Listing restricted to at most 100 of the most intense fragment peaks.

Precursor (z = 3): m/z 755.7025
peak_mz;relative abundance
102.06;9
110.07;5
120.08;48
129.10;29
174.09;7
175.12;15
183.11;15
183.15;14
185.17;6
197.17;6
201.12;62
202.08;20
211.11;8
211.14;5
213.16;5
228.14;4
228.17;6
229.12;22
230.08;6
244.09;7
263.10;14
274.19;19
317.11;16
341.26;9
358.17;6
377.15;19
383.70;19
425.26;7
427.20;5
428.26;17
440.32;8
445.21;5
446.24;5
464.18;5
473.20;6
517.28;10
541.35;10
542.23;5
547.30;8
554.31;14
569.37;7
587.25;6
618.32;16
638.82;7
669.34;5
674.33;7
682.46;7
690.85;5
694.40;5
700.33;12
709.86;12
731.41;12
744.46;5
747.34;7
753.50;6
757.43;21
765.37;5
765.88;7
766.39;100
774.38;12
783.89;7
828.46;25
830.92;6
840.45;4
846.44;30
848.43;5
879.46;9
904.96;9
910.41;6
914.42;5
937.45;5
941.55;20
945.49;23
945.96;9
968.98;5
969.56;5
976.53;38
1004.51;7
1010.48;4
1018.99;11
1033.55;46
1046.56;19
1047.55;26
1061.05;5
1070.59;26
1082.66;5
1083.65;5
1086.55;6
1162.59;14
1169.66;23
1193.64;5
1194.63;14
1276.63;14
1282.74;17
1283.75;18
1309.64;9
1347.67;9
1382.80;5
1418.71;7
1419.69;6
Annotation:
102.06	a1
110.07	imm. H
120.08	imm. F
175.12	y1
183.15	internal PL-CO
201.12	a2
202.08	internal DN-CO
211.11	b2-H2O
211.14	internal PL
228.14	internal NL
229.12	b2
230.08	internal DN
244.09	internal NE
263.10	internal FD
358.17	b3-H2O
377.15	internal FDN
383.70	y6 2+
425.26	y3
473.20	b4-H2O
517.28	y9 2+
554.31	y4
587.25	b5-H2O
638.82	y11 2+
669.34	y5
674.33	y12 2+
700.33	b6-H2O
709.86	y13 2+
765.37	y14-H2O 2+
765.88	y14-H2O 2+ iso1
766.39	y6
774.38	y14 2+
830.92	y15 2+
976.53	y8
1010.48	y18-NH3 2+
1018.99	y18 2+
1033.55	y9
1162.59	y10
1276.63	y11
1347.67	y12
1418.71	y13
Peptide: EVFDNLEAANEGPLPDEHLR, confident, 99%
Mods: none
Precursor mass error: +6.5 ppm
Backbone bonds with an ion: 14 of 19
Protein: Bifunctional chorismate mutase/prephenate dehydratase (DVU_0462, Q72EV6)
Species: Nitratidesulfovibrio vulgaris
Order not shown by the fragments: E1-V2, F3-N5, P13-L14, H18-L19
Likely interfering peptide: KVIVELASEIPGVR (2+, m/z 755.46): b2 228.17, y2 274.19, b3 341.26, y4 428.26, b4 440.32, y5 541.35, b5 569.37, b6 682.46, y7 757.43, y8 828.46, y9 941.55, y10 1070.59, b10 1082.66, y11 1169.66, y12 1282.74

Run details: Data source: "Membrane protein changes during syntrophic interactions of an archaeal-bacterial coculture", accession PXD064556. The study's record names Nitratidesulfovibrio vulgaris str. Hildenborough and Methanococcus maripaludis S2. Peptides were generated by digestion with trypsin. The mass spectrometer used was Orbitrap Exploris 480, with HCD as the fragmentation method.